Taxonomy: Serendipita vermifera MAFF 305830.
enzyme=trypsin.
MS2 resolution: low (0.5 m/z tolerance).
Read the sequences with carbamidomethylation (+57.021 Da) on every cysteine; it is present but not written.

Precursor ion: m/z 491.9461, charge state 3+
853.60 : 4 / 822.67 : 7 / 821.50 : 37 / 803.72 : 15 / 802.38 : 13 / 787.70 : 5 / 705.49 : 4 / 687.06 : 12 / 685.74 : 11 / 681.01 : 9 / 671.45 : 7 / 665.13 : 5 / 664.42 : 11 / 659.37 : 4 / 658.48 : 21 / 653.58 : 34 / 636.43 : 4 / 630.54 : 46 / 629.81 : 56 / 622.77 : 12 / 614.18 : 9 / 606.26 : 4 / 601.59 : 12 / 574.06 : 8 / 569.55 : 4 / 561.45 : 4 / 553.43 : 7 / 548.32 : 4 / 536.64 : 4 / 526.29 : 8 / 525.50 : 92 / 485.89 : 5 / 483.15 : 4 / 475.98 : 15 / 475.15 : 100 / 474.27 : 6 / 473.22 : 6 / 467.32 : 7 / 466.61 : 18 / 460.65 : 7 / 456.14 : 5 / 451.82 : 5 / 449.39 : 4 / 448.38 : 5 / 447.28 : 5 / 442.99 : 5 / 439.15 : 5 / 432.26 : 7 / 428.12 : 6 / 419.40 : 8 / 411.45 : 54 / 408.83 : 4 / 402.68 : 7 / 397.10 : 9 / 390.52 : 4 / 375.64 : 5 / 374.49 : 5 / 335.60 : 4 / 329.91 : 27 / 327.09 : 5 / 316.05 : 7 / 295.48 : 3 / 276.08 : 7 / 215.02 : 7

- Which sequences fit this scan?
  KFPDIGYQPPALK, 0.95

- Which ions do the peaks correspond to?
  {"525.50": "y5", "653.58": "y6", "408.83": "y7++", "601.59": "b5", "658.48": "b6", "329.91": "b6++", "821.50": "b7", "411.45": "b7++", "475.15": "b8++", "466.61": "b8-H2O++", "664.42": "b12++ or y12-H2O++", "659.37": "b6 iso1", "822.67": "b7 iso1"}

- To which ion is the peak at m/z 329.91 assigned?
  Peak at m/z 329.91, assigned b6++: the first 6 residues (KFPDIG), charge 2+.

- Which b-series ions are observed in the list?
  b5, b6, b7 and b8.

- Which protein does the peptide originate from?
  glucan endo-1,3-beta-D-glucosidase (M408DRAFT_328467, A0A0C2XM67), residues 38 to 50.